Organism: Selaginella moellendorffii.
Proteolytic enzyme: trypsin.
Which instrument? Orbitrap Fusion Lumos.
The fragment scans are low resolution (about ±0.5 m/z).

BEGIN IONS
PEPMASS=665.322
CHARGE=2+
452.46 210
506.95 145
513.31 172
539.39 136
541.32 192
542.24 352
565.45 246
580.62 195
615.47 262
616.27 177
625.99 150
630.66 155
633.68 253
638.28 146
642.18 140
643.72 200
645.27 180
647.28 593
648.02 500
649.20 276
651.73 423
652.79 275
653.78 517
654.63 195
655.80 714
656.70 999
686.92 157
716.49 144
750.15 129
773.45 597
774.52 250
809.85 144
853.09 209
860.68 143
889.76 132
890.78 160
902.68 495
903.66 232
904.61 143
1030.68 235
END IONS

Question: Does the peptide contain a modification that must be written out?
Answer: No modification to report.

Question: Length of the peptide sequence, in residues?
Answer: 12 amino acid residues.

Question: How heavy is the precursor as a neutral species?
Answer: The m/z less the proton mass (1.00728), all multiplied by 2, is 1328.629 Da.

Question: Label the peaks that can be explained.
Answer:
mz,ion
452.46,y4
539.39,b5-H2O
565.45,y10^2+
615.47,y5
656.70,precursor-H2O^2+
773.45,y7
774.52,y7 M+1
860.68,b8-H2O
902.68,y8
903.66,y8 M+1
1030.68,y9

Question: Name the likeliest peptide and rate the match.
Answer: EAVQESAYSAFK (prob. 0.99)

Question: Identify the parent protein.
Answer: Uncharacterized protein (SELMODRAFT_64748, D8QUX1), residues 8 to 19 (other genes whose proteins hold it: 1).

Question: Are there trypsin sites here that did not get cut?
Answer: No missed cleavages.

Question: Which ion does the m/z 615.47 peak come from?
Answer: Ion y5 is the peak at m/z 615.47: the last 5 residues (YSAFK), charge 1+.

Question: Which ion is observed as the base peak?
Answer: mz=656.70; ion=precursor-H2O^2+; description=the whole peptide after loss of water